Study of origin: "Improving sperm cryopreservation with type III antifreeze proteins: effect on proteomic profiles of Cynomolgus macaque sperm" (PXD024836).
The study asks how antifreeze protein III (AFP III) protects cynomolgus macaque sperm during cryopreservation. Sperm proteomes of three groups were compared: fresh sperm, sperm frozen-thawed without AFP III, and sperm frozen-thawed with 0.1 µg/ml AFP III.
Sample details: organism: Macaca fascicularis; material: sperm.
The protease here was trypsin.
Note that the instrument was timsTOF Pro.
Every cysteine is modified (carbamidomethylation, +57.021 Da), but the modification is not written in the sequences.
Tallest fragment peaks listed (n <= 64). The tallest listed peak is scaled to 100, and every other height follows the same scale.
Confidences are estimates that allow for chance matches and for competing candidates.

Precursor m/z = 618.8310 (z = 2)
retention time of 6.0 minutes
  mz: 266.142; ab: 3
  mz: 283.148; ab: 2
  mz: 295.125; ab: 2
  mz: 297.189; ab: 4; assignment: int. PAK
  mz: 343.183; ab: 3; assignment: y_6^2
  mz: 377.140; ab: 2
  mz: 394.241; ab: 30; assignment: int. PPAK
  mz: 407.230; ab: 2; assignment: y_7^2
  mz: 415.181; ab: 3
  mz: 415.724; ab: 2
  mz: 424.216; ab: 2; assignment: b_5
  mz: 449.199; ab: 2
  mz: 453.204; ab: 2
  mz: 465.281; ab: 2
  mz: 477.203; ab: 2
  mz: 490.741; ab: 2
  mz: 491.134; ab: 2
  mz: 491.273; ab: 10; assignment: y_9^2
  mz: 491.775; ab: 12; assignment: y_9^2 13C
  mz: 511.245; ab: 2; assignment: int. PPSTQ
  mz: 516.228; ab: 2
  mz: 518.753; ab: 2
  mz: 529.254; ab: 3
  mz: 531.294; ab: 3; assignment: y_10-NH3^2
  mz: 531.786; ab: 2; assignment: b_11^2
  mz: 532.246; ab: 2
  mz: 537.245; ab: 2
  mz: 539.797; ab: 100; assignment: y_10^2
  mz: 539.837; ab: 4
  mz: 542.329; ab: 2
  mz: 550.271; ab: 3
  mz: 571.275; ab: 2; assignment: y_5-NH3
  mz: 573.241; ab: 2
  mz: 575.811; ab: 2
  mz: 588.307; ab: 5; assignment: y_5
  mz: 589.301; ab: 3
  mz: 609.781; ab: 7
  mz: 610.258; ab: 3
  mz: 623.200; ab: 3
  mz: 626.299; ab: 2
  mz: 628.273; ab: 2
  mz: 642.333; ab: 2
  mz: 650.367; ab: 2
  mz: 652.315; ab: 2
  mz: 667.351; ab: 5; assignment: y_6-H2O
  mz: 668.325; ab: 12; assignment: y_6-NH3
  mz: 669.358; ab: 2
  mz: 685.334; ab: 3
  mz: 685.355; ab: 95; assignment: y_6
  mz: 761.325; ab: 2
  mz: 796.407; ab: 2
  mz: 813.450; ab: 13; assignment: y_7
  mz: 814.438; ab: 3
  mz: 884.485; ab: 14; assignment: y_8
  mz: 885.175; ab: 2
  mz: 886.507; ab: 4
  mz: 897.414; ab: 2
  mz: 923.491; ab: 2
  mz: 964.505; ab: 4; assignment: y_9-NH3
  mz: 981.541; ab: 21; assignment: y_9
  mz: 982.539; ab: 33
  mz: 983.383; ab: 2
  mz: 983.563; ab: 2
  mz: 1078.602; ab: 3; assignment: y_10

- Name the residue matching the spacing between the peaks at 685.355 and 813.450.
  The gap comes to 128.095. The residue that fits is lysine (K), residue mass 128.095.

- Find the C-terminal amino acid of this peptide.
  Arginine (R).

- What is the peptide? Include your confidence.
  1) SAPPAKPPSTQR 99%

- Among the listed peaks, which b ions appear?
  b5 and b11.

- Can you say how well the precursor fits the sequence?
  With a calculated m/z of 618.8384, the error comes to -11.9 ppm.